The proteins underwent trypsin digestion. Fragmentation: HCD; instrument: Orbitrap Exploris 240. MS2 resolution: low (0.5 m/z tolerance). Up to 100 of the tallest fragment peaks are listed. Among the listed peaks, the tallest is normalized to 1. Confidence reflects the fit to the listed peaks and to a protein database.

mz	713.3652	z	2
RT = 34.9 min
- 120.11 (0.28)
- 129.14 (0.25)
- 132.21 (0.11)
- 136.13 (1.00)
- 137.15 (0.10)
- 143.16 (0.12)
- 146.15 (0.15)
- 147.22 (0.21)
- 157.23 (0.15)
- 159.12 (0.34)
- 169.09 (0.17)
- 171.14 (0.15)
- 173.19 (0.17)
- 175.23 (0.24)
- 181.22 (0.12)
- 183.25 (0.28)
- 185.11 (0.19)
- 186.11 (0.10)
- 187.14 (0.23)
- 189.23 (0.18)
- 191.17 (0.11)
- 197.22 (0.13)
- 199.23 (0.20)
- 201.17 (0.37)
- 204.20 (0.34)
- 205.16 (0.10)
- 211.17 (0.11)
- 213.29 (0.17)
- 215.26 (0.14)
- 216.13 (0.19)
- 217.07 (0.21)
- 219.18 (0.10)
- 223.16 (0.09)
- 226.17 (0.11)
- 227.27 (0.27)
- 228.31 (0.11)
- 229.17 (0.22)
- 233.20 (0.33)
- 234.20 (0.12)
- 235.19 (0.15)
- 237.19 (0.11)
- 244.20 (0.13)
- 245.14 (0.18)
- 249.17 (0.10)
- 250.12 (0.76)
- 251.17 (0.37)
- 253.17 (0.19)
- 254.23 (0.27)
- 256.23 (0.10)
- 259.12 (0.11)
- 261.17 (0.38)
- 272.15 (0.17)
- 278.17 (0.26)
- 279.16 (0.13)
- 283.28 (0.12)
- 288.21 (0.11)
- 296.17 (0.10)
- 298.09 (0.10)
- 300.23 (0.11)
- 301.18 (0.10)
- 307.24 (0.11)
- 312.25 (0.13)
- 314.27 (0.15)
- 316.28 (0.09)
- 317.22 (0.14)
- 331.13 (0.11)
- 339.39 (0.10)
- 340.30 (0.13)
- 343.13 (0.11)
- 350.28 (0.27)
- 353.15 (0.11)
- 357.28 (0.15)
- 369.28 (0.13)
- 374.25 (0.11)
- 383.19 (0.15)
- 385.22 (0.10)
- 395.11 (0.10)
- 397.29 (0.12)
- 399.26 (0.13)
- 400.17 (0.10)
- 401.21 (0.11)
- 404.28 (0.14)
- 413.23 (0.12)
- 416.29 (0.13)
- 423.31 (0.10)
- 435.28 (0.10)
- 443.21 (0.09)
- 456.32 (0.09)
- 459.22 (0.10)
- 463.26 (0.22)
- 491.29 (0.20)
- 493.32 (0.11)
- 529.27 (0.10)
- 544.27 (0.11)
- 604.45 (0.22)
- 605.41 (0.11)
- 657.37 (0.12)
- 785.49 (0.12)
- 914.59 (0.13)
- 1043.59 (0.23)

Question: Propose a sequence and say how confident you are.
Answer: NYNTDTLLSSIGK
Probability: 0.99

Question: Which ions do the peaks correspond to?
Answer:
- y1-H2O, 129.14
- imm. Y, 136.13
- y1, 147.22
- y2-NH3, 187.14
- y2, 204.20
- a2, 250.12
- b2-NH3, 261.17
- b2, 278.17
- y3-NH3, 300.23
- y3, 317.22
- b3-H2O, 374.25
- y4, 404.28
- y5, 491.29
- b4, 493.32
- y6, 604.45
- y6 isotope, 605.41

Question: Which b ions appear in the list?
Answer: b2 and b4.

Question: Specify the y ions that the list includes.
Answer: y1, y2, y3, y4, y5 and y6.

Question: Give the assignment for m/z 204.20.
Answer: m/z 204.20 is assigned as y2, that is, the last 2 residues (GK), charge 1+.